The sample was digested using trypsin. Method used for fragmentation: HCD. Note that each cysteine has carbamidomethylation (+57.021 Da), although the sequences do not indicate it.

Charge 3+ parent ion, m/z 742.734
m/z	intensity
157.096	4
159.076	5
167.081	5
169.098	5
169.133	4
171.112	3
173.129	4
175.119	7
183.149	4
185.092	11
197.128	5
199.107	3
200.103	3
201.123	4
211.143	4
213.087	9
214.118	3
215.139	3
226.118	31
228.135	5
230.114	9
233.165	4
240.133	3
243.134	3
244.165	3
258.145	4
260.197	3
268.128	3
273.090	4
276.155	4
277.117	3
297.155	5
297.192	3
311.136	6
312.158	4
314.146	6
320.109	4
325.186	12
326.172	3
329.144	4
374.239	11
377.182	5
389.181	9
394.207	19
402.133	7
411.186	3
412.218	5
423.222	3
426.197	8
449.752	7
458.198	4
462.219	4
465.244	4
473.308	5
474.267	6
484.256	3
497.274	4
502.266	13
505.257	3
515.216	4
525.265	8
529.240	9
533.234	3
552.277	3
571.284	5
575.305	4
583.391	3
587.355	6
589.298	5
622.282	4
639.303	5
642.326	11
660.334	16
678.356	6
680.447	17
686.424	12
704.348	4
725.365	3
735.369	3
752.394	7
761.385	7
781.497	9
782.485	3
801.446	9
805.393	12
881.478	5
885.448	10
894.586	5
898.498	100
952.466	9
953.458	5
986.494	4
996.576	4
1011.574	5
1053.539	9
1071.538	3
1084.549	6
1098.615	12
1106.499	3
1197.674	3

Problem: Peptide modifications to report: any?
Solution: Yes, this peptide carries carbamylation on the N-terminus.

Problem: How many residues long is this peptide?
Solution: A total of 21 residues.

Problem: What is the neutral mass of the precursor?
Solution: Neutral mass = 3 × (m/z − 1.00728) = 2225.180 Da.

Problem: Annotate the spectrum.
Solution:
* 214.118 = a2
* 240.133 = int. GIS-H2O
* 258.145 = int. GIS
* 260.197 = y2
* 297.155 = int. APQ
* 311.136 = b3-H2O
* 325.186 = int. PQV
* 326.172 = int. IPD
* 329.144 = b3
* 374.239 = y3
* 389.181 = int. PSFG
* 412.218 = int. PQVS
* 426.197 = int. PDVN
* 449.752 = y8^2
* 458.198 = b4-H2O
* 473.308 = y4
* 502.266 = int. PSFGI
* 525.265 = int. PDVNV
* 533.234 = b5
* 587.355 = y5
* 589.298 = int. PSFGIS
* 686.424 = y6
* 801.446 = y7
* 881.478 = y8-NH3
* 898.498 = y8
* 1011.574 = y9
* 1098.615 = y10
* 1197.674 = y11

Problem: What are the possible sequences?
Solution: [Carbamyl]-TPSFGISAPQVSIPDVNVNLK
Estimated confidence: 99%

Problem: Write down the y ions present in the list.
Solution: y2, y3, y4, y5, y6, y7, y8, y9, y10 and y11.

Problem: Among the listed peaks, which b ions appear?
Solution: b3 and b5.

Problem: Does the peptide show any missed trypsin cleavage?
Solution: Count: 0.

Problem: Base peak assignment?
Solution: At m/z 898.498: y8, corresponding to the last 8 residues (PDVNVNLK), charge 1+.